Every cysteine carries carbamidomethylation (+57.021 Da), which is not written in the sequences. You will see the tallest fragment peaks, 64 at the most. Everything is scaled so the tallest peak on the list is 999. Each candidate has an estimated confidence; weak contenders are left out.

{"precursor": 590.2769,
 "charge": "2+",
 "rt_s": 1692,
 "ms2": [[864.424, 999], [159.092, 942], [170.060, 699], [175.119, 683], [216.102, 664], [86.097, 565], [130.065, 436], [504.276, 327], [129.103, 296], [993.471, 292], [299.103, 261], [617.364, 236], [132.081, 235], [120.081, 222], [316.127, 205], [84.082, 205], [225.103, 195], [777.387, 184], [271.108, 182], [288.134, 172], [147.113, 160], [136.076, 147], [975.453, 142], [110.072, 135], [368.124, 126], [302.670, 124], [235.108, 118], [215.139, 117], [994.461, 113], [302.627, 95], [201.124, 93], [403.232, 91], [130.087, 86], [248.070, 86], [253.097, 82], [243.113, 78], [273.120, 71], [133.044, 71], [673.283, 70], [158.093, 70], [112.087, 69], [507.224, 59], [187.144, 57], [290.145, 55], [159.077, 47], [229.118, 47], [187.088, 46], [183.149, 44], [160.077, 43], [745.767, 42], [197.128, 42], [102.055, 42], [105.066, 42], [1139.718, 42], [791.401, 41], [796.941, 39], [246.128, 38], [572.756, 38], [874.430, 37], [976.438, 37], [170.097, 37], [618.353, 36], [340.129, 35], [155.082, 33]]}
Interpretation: WESCITLDR
Match confidence: confident
Other possibilities: none in contention
PTMs: only the fixed ones
Bond coverage: 8 of 8
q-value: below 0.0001
Protein: alpha-L-fucosidase (A0A068Y6A2)
Position in protein: 284-292
Protein's organism: Echinococcus multilocularis
Neutral mass: 1178.539 Da
Order taken from the database: none
Annotation: 864.424 (y7); 159.092 (imm W); 175.119 (y1); 86.097 (imm L/I); 504.276 (y4); 993.471 (y8); 617.364 (y5); 316.127 (b2); 777.387 (y6); 288.134 (a2); 975.453 (y8-H2O); 215.139 (internal-IT); 201.124 (internal-LD-CO); 403.232 (y3); 248.070 (internal-SC); 273.120 (y2-NH3); 133.044 (imm C(cam)); 158.093 (y1-NH3); 112.087 (imm R-NH3); 187.144 (internal-IT-CO); 290.145 (y2); 229.118 (internal-LD); 197.128 (internal-IT-H2O); 102.055 (imm E); 976.438 (y8-NH3)

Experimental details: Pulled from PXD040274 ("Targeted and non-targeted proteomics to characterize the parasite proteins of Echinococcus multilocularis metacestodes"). Source organism: Echinococcus multilocularis. Experimental condition: material: metacestode vesicle tissue; method: nanoLC C18, Q Exactive, data-dependent label-free. The enzyme used for digestion was trypsin. Fragmentation type: HCD.